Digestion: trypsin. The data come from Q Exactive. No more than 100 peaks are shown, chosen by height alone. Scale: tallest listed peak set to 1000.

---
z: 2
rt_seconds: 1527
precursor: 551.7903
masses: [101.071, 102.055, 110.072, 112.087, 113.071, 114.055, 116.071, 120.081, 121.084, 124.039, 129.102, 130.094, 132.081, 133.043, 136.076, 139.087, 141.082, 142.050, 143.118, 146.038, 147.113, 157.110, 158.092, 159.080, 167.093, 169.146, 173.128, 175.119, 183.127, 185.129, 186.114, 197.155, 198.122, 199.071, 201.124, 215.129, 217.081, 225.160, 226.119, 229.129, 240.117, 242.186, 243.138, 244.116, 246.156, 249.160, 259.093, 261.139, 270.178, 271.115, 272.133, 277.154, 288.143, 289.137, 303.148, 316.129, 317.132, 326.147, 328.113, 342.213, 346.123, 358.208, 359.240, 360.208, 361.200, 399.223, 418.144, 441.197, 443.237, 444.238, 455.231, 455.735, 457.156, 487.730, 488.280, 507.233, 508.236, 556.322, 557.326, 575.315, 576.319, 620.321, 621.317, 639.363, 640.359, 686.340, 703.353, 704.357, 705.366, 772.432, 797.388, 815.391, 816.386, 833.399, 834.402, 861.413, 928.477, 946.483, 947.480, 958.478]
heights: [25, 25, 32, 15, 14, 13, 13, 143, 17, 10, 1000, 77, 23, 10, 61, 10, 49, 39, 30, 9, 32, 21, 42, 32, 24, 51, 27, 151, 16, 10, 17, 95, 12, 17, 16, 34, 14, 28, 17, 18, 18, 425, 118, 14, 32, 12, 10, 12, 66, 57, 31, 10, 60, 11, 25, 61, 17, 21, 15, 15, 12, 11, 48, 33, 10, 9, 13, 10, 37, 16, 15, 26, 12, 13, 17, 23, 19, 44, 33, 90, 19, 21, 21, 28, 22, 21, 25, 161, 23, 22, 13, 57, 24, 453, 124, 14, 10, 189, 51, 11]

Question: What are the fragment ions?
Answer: y1 +R 175.119, y2 +A 246.156, y3 +L 359.240, y4 +E 488.280, y5 +S 575.315, y6 +E 704.357, y7 +E 833.399, y8 +L 946.483, b2 +(cam)-VL 270.178, b3 +E 399.223, y1-H2O 157.110, y1-NH3 158.092, y2-NH3 229.129, y3-NH3 342.213, y6-H2O 686.340, y7-H2O 815.391, a1 129.102, a2 242.186, int. LA 185.129, int. ES-H2O 199.071, int. ES 217.081, int. EE 259.093, int. EES-H2O 328.113, int. EES 346.123, imm E 102.055, imm R-NH3 112.087, y5 isotope 576.319, y6 isotope 705.366, y7 isotope 834.402, y8 isotope 947.480

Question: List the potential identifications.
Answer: {"(cam)-VLEESELAR": "85%"}

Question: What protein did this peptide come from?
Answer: Neurabin-2 (PPP1R9B, Q96SB3), residues 782 to 790.

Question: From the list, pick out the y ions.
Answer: y1, y2, y3, y4, y5, y6, y7 and y8.

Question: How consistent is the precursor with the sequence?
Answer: Calculated m/z: 551.7906; error: -0.5 ppm.